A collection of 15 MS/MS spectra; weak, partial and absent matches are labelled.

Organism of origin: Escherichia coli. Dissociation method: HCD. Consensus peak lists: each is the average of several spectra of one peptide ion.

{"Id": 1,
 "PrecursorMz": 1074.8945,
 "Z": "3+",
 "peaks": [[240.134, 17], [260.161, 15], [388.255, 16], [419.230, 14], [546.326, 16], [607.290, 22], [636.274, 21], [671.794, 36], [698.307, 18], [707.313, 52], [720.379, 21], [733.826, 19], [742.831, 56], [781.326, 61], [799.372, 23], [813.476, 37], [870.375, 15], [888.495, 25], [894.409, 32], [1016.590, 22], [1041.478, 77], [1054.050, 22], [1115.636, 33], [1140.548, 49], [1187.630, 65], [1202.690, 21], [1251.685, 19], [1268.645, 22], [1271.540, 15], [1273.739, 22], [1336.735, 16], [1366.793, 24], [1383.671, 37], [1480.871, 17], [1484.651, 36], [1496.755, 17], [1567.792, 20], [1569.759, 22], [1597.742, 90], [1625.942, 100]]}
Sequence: GGGRPDMAQAGGTDAAALPAALASVKGWVSAKLQ (fairly high, 90%)
Monoisotopic mass: 3221.6615 Da
Bonds covered: 12 of 33
Labelled peaks:
| m/z | ion |
|---|---|
| 1625.942 | y16 |
| 1597.742 | b18 |
| 742.831 | b17^2 |
| 707.313 | b16^2 |
| 813.476 | y16^2 |
| 671.794 | b15^2 |
| 1484.651 | b17 |
| 888.495 | y8 |
| 799.372 | b18^2 |
| 1569.759 | a18 |
| 1016.590 | y9 |
| 1273.739 | y12 |
| 636.274 | b14^2 |
| 1202.690 | y11 |
| 733.826 | b17-H2O^2 |
| 698.307 | b16-H2O^2 |
| 240.134 | internal PAA |
| 388.255 | y3 |
| 546.326 | y5 |
| 1271.540 | b14 |
| 260.161 | y2 |

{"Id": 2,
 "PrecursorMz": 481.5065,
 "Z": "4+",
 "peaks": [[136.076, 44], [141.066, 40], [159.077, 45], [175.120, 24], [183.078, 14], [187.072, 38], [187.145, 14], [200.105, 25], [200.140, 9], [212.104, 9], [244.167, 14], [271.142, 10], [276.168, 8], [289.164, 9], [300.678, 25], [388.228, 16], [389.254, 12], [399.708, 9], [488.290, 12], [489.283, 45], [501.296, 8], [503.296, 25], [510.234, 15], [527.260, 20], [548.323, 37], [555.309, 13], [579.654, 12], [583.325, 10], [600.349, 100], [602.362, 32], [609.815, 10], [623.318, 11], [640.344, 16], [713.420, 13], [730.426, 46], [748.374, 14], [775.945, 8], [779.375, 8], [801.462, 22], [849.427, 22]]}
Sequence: GEADN[Deamidated]GRKGPLNLPNLTR (low, 60%); alternatively GEADNGRKGPLN[Deamidated]LPNLTR (very low, 25%)
Too few site-determining ions to place the modification firmly.
Labelled peaks for the leading candidate:
| m/z | ion |
|---|---|
| 600.349 | y5 |
| 159.077 | a2 |
| 187.072 | b2 |
| 503.296 | y4 |
| 300.678 | y5^2 |
| 175.120 | y1 |
| 389.254 | y3 |
| 579.654 | y16^3 |
| 583.325 | y5-NH3 |
| 276.168 | y2 |
| 775.945 | y14^2 |

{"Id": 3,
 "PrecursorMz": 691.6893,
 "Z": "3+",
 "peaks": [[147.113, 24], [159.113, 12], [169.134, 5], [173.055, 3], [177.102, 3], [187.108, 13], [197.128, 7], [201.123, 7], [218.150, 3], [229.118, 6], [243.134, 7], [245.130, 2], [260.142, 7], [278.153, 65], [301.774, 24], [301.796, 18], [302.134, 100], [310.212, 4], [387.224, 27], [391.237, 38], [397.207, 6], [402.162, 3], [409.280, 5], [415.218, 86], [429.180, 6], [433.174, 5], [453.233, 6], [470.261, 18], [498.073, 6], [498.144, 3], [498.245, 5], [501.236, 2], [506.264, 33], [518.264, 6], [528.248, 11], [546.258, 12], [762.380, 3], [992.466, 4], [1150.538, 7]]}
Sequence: GDQTPVLVISATENMADIAK (fairly high, 90%)
Monoisotopic mass: 2072.0460 Da
Bonds covered: 7 of 19
Labelled peaks:
| m/z | ion |
|---|---|
| 147.113 | y1 |
| 201.123 | y2-NH3 |
| 1150.538 | y11 |
| 992.466 | y9 |
| 402.162 | b4 |
| 218.150 | y2 |
| 173.055 | b2 |
| 762.380 | y7 |

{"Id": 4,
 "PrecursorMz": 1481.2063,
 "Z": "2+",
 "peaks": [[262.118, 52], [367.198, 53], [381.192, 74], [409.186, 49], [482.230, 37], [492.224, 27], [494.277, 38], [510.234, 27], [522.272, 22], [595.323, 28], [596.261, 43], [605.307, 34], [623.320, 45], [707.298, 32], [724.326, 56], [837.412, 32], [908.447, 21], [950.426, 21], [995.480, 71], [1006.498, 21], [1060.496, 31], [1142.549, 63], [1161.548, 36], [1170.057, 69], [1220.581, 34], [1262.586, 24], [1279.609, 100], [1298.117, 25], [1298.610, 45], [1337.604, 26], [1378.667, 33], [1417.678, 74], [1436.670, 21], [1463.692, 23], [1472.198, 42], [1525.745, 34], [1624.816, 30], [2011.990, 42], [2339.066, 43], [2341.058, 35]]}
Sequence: GFGFITPDDGSKDVFVHFSAIQNDGYK (high, 99%)
Monoisotopic mass: 2960.3981 Da
Bonds covered: 16 of 26
Labelled peaks:
| m/z | ion |
|---|---|
| 1279.609 | y11 |
| 381.192 | a4 |
| 995.480 | y9 |
| 1170.057 | y21^2 |
| 1142.549 | y10 |
| 724.326 | y6 |
| 367.198 | y3 |
| 262.118 | b3 |
| 409.186 | b4 |
| 1298.610 | b24^2 iso1 |
| 623.320 | b6 |
| 2011.990 | y18 |
| 1472.198 | precursor-H2O^2 |
| 494.277 | a5 |
| 482.230 | y4 |
| 1161.548 | y21-NH3^2 |
| 1220.581 | y22^2 |
| 605.307 | b6-H2O |
| 1525.745 | y13 |
| 1378.667 | y12 |
| 707.298 | y6-NH3 |
| 837.412 | y7 |
| 1624.816 | y14 |
| 595.323 | a6 |
| 1337.604 | b13 |
| 1298.117 | b24^2 |
| 1262.586 | y11-NH3 |
| 522.272 | b5 |
| 908.447 | y8 |
| 1436.670 | b14 |
| 1006.498 | y18^2 |
| 950.426 | b9 |

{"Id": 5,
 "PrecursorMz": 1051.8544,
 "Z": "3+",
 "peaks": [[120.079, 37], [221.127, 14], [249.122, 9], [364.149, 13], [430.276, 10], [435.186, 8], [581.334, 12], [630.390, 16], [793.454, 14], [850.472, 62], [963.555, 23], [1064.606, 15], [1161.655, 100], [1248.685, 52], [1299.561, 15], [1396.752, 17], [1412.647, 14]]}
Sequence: FTDAQGN[Deamidated]QHEGIITSGTFSPTLGYSIALAR (fairly high, 90%)
Monoisotopic mass: 3152.5415 Da
Bonds covered: 13 of 29
Labelled peaks:
| m/z | ion |
|---|---|
| 1161.655 | y11 |
| 850.472 | y8 |
| 1248.685 | y12 |
| 120.079 | imm F |
| 963.555 | y9 |
| 630.390 | y6 |
| 1064.606 | y10 |
| 1299.561 | b12 |
| 1412.647 | b13 |
| 793.454 | y7 |
| 221.127 | a2 |
| 364.149 | b3 |
| 581.334 | y11^2 |
| 430.276 | y4 |
| 249.122 | b2 |
| 435.186 | b4 |

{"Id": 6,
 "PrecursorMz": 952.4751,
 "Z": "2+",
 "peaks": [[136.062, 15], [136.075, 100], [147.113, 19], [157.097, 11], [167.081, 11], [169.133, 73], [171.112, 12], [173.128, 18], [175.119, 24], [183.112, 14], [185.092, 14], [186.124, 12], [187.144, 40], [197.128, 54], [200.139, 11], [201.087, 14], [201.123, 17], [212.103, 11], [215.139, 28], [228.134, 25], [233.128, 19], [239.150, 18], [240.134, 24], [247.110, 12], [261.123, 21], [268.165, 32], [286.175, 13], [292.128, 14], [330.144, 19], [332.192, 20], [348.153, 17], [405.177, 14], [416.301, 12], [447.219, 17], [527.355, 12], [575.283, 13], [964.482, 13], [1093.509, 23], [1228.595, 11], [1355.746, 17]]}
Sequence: GAVVDN[Deamidated]TALLTC[Carbamidomethyl]LNEGQK (low, 60%); alternatively something unlisted (low, 40%)
Labelled peaks:
| m/z | ion |
|---|---|
| 228.134 | b3 |
| 332.192 | y3 |
| 147.113 | y1 |
| 575.283 | y5 |
| 200.139 | a3 |
| 1228.595 | y11-H2O |

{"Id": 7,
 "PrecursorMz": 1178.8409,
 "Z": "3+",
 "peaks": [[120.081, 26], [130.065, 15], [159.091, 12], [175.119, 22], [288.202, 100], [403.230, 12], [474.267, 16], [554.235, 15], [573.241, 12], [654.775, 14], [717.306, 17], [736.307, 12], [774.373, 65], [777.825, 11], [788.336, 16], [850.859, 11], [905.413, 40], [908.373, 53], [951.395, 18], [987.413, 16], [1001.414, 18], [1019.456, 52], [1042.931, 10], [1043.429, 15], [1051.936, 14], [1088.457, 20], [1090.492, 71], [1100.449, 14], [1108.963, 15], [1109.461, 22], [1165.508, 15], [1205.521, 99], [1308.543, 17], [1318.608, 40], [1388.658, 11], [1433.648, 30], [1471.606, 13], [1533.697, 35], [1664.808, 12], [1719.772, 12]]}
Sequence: GDFPHYAYHGYYTQDWTNLDANMGNEADLR (high, 99%)
Monoisotopic mass: 3533.5007 Da
Bonds covered: 22 of 29
Labelled peaks:
| m/z | ion |
|---|---|
| 288.202 | y2 |
| 1205.521 | y11 |
| 1090.492 | y10 |
| 774.373 | y7 |
| 908.373 | b15^2 |
| 1019.456 | y9 |
| 1318.608 | y12 |
| 905.413 | y8 |
| 1533.697 | y14 |
| 120.081 | imm F |
| 1109.461 | b18^2 iso1 |
| 175.119 | y1 |
| 1088.457 | b9 |
| 1001.414 | b16^2 |
| 951.395 | b8 |
| 1308.543 | b11 |
| 717.306 | b6 |
| 788.336 | b7 |
| 474.267 | y4 |
| 1165.508 | b19^2 |
| 1108.963 | b18^2 |
| 1043.429 | b17-NH3^2 |
| 554.235 | b5 |
| 654.775 | b11^2 |
| 1100.449 | b18-NH3^2 |
| 1051.936 | b17^2 |
| 1471.606 | b12 |
| 736.307 | b12^2 |
| 1719.772 | y15 |
| 159.091 | imm W |
| 573.241 | b10^2 |
| 403.230 | y3 |
| 777.825 | b13-H2O^2 |
| 850.859 | b14^2 |
| 1042.931 | b17-H2O^2 |

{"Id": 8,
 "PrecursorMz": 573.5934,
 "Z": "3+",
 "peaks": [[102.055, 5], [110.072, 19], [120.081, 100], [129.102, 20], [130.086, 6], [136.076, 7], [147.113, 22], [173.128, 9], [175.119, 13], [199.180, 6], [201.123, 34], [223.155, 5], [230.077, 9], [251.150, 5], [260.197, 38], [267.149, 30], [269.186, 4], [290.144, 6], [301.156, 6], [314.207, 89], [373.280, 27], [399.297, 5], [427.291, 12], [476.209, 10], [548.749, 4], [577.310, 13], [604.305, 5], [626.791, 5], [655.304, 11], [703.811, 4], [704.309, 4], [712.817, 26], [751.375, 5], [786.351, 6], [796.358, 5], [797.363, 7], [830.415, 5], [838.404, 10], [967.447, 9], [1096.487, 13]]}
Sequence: FFN[Deamidated]GGVEESFKGEDR (high, 99%)
Monoisotopic mass: 1717.7584 Da
Bonds covered: 12 of 14
Labelled peaks:
| m/z | ion |
|---|---|
| 120.081 | imm F |
| 267.149 | a2 |
| 712.817 | y13^2 |
| 1096.487 | y9 |
| 175.119 | y1 |
| 655.304 | y12^2 |
| 838.404 | y7 |
| 476.209 | y4 |
| 967.447 | y8 |
| 230.077 | internal N[Deamidated]GG |
| 786.351 | y14^2 |
| 290.144 | y2 |
| 102.055 | imm E |
| 626.791 | y11^2 |
| 751.375 | y6 |
| 604.305 | y5 |
| 548.749 | y9^2 |
| 704.309 | y13-NH3^2 |
| 703.811 | y13-H2O^2 |

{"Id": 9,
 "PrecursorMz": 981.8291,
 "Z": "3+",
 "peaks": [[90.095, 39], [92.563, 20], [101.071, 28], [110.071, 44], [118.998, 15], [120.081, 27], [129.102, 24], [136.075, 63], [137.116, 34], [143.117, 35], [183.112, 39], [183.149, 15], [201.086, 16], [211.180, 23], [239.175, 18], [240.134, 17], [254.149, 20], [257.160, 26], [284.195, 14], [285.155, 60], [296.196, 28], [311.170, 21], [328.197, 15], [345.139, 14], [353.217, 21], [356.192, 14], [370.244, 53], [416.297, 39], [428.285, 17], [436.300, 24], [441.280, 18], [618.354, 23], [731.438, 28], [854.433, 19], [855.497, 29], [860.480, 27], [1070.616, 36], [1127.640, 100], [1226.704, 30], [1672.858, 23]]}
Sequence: GGLGLAEDTSDAAISCQQVGPIELSDRIK (fairly high, 90%)
Monoisotopic mass: 2942.4655 Da
Bonds covered: 9 of 28
Labelled peaks:
| m/z | ion |
|---|---|
| 1127.640 | y10 |
| 285.155 | b4 |
| 416.297 | y3 |
| 1070.616 | y9 |
| 1226.704 | y11 |
| 731.438 | y6 |
| 101.071 | imm Q |
| 860.480 | y7 |
| 257.160 | y4-H2O^2 |
| 129.102 | y1-H2O |
| 1672.858 | y15 |
| 618.354 | y5 |
| 254.149 | internal VGP |
| 284.195 | internal LGL |
| 356.192 | internal QQV |
| 345.139 | internal SDAA |

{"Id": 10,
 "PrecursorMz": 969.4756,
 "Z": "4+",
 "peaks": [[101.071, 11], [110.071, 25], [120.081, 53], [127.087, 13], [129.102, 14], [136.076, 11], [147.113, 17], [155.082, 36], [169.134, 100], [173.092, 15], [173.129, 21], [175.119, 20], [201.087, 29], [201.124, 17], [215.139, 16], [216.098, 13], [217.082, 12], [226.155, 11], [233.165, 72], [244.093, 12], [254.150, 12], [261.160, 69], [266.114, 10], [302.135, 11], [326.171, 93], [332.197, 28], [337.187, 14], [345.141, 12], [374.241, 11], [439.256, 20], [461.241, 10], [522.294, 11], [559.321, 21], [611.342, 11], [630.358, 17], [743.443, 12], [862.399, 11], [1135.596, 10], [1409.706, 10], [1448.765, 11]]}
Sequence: FLAETDQGPVPVEITAVEDDHVVVDGN[Deamidated]HM[Oxidation]LAGQNLK (fairly high, 90%)
Monoisotopic mass: 3873.8731 Da
Bonds covered: 9 of 35
Labelled peaks:
| m/z | ion |
|---|---|
| 326.171 | internal PVE |
| 233.165 | a2 |
| 261.160 | b2 |
| 120.081 | imm F |
| 332.197 | b3 |
| 110.071 | imm H |
| 559.321 | y5 |
| 439.256 | internal PVEI |
| 630.358 | y6 |
| 147.113 | y1 |
| 129.102 | y1-H2O |
| 743.443 | y7 |
| 254.150 | internal GPV |
| 345.141 | internal TDQ |
| 1448.765 | y14-CH4SO |
| 522.294 | internal PVPVE |
| 862.399 | b8 |
| 374.241 | y3 |
| 611.342 | internal PVEITA |
| 101.071 | imm Q |
| 302.135 | internal AET |
| 461.241 | b4 |
| 1135.596 | y11-CH4SO |

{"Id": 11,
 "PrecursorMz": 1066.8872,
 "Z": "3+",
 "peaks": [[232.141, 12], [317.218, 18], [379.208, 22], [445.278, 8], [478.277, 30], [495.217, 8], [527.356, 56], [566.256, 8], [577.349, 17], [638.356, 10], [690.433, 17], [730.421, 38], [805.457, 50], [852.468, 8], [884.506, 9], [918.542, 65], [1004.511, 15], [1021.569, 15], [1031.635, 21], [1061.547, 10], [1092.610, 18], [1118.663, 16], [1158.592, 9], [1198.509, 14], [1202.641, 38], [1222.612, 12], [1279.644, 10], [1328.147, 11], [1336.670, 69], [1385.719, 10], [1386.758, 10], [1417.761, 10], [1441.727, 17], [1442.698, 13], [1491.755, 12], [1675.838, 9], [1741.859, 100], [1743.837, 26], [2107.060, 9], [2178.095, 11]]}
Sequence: FFQQPALRDVTIEEFN[Deamidated]AVAHELDPIVAK (fairly high, 90%)
Monoisotopic mass: 3197.6397 Da
Bonds covered: 8 of 27
Labelled peaks:
| m/z | ion |
|---|---|
| 1336.670 | b23^2 |
| 527.356 | y5 |
| 1202.641 | b10 |
| 379.208 | internal AVAH |
| 317.218 | y3 |
| 1092.610 | y10 |
| 1441.727 | b25^2 |
| 1004.511 | b17^2 |
| 1021.569 | y9 |
| 1222.612 | b21^2 |
| 2178.095 | b19 |
| 1328.147 | b23-NH3^2 |
| 884.506 | y8 |
| 2107.060 | b18 |
| 495.217 | internal HELD |

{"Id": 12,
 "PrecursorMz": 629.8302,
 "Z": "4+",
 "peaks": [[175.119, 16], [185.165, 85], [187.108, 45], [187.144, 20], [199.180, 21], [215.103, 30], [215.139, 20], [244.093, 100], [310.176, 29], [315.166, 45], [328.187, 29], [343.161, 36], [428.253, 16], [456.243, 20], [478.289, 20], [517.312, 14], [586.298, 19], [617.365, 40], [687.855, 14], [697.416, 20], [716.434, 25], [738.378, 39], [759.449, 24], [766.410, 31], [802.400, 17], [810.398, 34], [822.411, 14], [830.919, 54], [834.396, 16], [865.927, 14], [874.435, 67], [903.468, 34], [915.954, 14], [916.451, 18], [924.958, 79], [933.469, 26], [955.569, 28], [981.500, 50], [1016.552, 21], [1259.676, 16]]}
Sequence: GADVLVLTSGQTDN[Deamidated]KIHGTANIYK (high, 99%)
Monoisotopic mass: 2515.2918 Da
Bonds covered: 15 of 23
Labelled peaks:
| m/z | ion |
|---|---|
| 244.093 | b3 |
| 924.958 | y17^2 |
| 874.435 | y16^2 |
| 830.919 | y15^2 |
| 981.500 | y18^2 |
| 187.108 | internal DV-CO |
| 315.166 | a4 |
| 738.378 | y13^2 |
| 343.161 | b4 |
| 903.468 | y8 |
| 766.410 | y7 |
| 215.103 | internal DV |
| 310.176 | y2 |
| 328.187 | internal DVL |
| 1016.552 | y9 |
| 215.139 | internal LT |
| 456.243 | b5 |
| 187.144 | internal LT-CO |
| 916.451 | y17-NH3^2 |
| 802.400 | y14^2 |
| 1259.676 | y11 |
| 428.253 | a5 |
| 822.411 | y15-NH3^2 |
| 915.954 | y17-H2O^2 |
| 865.927 | y16-NH3^2 |
| 687.855 | y12^2 |

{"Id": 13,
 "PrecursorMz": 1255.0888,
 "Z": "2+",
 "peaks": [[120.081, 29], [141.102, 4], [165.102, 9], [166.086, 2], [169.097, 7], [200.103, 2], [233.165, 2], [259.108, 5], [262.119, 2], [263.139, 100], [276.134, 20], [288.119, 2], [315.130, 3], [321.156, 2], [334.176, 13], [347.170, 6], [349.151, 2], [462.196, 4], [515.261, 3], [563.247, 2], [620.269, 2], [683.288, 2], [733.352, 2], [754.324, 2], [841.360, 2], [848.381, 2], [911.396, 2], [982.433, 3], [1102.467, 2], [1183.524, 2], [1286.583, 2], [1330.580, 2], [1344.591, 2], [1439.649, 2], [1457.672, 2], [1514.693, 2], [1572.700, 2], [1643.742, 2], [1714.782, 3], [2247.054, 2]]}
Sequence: FQADTGIDIDMHIDAASGGFLAPF (high, 99%)
Monoisotopic mass: 2508.1631 Da
Bonds covered: 15 of 23
Labelled peaks:
| m/z | ion |
|---|---|
| 263.139 | y2 |
| 120.081 | imm F |
| 276.134 | b2 |
| 334.176 | y3 |
| 169.097 | internal AP |
| 347.170 | b3 |
| 259.108 | b2-NH3 |
| 141.102 | internal AP-CO |
| 462.196 | b4 |
| 315.130 | internal QAD |
| 1714.782 | b16 |
| 1344.591 | b12 |
| 166.086 | y1 |
| 262.119 | internal GGF |
| 2247.054 | b22 |
| 1572.700 | b14 |
| 733.352 | b7 |
| 620.269 | b6 |
| 288.119 | internal ADT |
| 1643.742 | b15 |
| 1457.672 | b13 |
| 349.151 | internal SGGF |
| 200.103 | internal QA |
| 848.381 | b8 |
| 563.247 | b5 |

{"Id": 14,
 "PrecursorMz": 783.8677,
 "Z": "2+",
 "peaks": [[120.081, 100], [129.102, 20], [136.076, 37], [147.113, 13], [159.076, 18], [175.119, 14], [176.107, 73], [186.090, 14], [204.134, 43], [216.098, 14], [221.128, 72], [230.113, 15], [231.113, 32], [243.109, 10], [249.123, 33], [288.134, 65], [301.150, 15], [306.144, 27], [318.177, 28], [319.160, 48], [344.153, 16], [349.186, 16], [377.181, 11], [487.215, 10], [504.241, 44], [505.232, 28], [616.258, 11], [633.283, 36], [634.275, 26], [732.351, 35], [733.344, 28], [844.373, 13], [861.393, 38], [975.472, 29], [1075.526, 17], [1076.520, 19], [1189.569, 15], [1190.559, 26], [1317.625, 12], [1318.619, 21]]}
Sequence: FTGAN[Deamidated]TLEVEGENGK (medium, 70%); alternatively FTGANTLEVEGEN[Deamidated]GK (very low, 30%)
Too few site-determining ions to place the modification firmly.
Labelled peaks for the leading candidate:
| m/z | ion |
|---|---|
| 120.081 | imm F |
| 221.128 | a2 |
| 288.134 | b3-H2O |
| 504.241 | y5 |
| 204.134 | y2 |
| 861.393 | y8 |
| 633.283 | y6 |
| 732.351 | y7 |
| 249.123 | b2 |
| 231.113 | b2-H2O |
| 318.177 | y3 |
| 733.344 | y7 iso1 |
| 306.144 | b3 |
| 1190.559 | y11 |
| 1318.619 | y13 |
| 129.102 | y1-H2O |
| 1076.520 | y10 iso1 |
| 159.076 | internal TG |
| 1075.526 | y10 |
| 349.186 | a4 |
| 230.113 | internal TGA |
| 301.150 | y3-NH3 |
| 147.113 | y1 |
| 844.373 | y8-NH3 |
| 616.258 | y6-NH3 |
| 377.181 | b4 |
| 487.215 | y5-NH3 |

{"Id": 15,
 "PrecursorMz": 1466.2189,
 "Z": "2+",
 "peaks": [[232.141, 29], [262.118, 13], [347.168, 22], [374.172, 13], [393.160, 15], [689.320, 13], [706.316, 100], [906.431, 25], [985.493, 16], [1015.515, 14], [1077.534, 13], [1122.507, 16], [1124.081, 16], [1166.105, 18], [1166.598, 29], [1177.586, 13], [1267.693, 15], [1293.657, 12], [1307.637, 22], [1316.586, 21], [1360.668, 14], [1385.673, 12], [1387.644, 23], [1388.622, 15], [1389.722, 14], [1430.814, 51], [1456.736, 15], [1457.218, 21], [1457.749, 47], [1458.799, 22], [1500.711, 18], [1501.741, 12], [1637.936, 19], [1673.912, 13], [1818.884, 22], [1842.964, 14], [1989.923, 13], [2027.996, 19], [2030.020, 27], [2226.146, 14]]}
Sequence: FN[Deamidated]MLASIGQGAGGLLLAGHTDTVPFDDGR (fairly high, 90%)
Monoisotopic mass: 2930.4233 Da
Bonds covered: 9 of 28
Labelled peaks:
| m/z | ion |
|---|---|
| 706.316 | y6 |
| 232.141 | y2 |
| 906.431 | y8 |
| 347.168 | y3 |
| 1457.218 | precursor-H2O^2 |
| 1316.586 | y12 |
| 1500.711 | y14 |
| 1122.507 | y10 |
| 1177.586 | y24^2 |
| 1077.534 | y22^2 |